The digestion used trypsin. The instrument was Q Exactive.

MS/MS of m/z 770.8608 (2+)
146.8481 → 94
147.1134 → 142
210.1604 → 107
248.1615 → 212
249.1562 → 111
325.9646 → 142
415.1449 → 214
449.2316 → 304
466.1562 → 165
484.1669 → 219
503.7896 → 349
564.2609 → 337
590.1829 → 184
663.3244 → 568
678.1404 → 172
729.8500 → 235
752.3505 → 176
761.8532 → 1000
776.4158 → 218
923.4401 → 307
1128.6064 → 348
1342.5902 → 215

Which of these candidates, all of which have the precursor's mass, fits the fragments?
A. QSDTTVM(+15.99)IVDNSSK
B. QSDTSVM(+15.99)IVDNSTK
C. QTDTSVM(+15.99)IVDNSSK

Candidate B, QSDTSVM(+15.99)IVDNSTK.

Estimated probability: 99%
Matched peaks: 147.1134 y1; 248.1615 y2; 415.1449 b4-NH3; 449.2316 y4; 564.2609 y5; 663.3244 y6; 761.8532 parent-H2O 2+; 776.4158 y7; 923.4401 y8